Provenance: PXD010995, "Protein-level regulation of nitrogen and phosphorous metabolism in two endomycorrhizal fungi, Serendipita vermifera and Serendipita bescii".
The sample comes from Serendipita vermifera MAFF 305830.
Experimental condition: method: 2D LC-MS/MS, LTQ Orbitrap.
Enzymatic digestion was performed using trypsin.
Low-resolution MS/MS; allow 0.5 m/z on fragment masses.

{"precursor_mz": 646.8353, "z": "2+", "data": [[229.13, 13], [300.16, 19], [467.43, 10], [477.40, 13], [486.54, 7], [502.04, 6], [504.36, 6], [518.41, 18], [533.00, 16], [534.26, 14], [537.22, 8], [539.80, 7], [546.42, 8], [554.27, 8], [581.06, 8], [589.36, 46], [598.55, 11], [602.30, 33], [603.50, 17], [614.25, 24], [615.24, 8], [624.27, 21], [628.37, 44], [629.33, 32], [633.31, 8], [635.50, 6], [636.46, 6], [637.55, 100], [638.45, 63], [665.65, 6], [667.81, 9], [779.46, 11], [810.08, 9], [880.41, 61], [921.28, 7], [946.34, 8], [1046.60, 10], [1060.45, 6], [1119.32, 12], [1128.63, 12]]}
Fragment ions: 779.46 y7, 880.41 y8 +T, 533.00 y10²⁺ +AI, 589.36 y11²⁺ +I, 229.13 b2 +DI, 300.16 b3 +A, 628.37 b6 +ITN, 946.34 b9 +C[Carbamidomethyl]AS, 1046.60 y10-H2O, 1128.63 b11-H2O, 637.55 p-H2O²⁺
Possible sequences:
1. DIAITNC[Carbamidomethyl]ASSLK, almost certain, 98%
Modified residues: carbamidomethylation on C7 | Molecular formula: C53H93N15O20S | Mass error: +9.2 ppm | Intensity explained: 47% | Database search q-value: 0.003 | Order not shown by the fragments: C7-S9, S10-K12